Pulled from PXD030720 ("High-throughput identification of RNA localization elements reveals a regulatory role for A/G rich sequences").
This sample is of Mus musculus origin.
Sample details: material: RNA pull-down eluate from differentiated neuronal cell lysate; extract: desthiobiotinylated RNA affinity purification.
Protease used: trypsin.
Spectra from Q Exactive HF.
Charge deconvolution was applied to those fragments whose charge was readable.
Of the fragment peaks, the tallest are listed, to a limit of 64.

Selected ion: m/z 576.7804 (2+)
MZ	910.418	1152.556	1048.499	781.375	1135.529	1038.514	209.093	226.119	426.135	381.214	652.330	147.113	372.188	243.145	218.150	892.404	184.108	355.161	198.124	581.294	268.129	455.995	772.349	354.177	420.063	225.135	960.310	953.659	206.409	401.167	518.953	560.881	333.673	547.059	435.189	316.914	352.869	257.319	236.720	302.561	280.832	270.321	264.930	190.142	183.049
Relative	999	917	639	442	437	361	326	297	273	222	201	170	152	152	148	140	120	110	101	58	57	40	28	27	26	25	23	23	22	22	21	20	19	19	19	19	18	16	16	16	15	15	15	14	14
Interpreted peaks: {"147.113": "y1", "218.150": "y2", "381.214": "y3", "581.294": "y5", "652.330": "y6", "781.375": "y7", "910.418": "y8", "1038.514": "y9", "243.145": "b2", "372.188": "b3", "772.349": "b7", "892.404": "y8-H2O", "225.135": "b2-H2O", "226.119": "b2-NH3", "354.177": "b3-H2O", "355.161": "b3-NH3", "1152.556": "precursor", "401.167": "internal EEAA", "435.189": "internal AAEY"}
Call: NKEEAAEYAK - 0.99
Formula: C49H77N13O19; Mass error: +0.3 ppm; Share of listed intensity explained: 66%; Cleavages seen: 8 of 9; Protein match: Small ribosomal subunit protein eS6 (Rps6, P62754); Order taken from the database: A6-E7